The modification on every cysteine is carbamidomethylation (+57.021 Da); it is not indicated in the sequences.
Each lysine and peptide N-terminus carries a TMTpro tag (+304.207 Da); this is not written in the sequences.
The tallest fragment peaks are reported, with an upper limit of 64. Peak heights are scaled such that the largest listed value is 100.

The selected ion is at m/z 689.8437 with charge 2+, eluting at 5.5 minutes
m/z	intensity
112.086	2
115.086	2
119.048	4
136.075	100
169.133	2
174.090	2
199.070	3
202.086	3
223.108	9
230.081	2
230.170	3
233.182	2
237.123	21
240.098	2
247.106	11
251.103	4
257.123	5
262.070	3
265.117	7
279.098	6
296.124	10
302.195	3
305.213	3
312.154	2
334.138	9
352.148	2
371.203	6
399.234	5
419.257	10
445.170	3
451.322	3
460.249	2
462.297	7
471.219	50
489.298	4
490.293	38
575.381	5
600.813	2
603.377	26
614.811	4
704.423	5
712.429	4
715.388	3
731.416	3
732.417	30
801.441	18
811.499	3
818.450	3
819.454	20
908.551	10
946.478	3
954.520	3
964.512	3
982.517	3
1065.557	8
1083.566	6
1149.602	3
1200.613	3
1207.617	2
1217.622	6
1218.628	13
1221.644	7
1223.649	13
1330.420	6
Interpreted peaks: {"y2+": 296.124, "b1+": 419.257, "b2+": 490.293, "b3+": 603.377, "b4+": 732.417, "b5+": 819.454, "b6+": 982.517, "b7+": 1083.566, "y2-NH3+": 279.098, "b4-NH3+": 715.388, "b5-H2O+": 801.441, "b6-H2O+": 964.512, "b7-H2O+": 1065.557, "a2+": 462.297, "a3+": 575.381, "a4+": 704.423, "a6+": 954.520, "internal SY-CO": 223.108, "internal YT-CO": 237.123, "internal YT-H2O": 247.106, "internal SY": 251.103, "internal YT": 265.117, "internal SYT-H2O": 334.138, "internal SYT": 352.148, "immonium Y": 136.075, "tag ion": 305.213}
Candidates:
* NALESYTYN (99%)
Molecular formula: C55[13C]7H92N12[15N]2O21
Precursor mass error: -0.6 ppm
Explained intensity: 65%
Backbone bonds with an ion: 7 of 8
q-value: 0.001
Protein: Heat shock-related 70 kDa protein 2 (HSPA2, P54652)
Organism: Homo sapiens
Precursor neutral mass: 1377.673 Da
Peptide ends: one end was not made by the enzyme
Residues whose order the peaks leave open: Y8-N9

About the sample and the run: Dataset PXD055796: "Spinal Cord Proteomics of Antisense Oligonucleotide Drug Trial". The sample was sourced from Homo sapiens. The sample: run type: fraction series; material: spinal cord tissue; extract: high-pH reversed-phase peptide fraction; fraction: 57. Proteins were digested with trypsin. Note that the data were acquired on Orbitrap Astral with HCD fragmentation.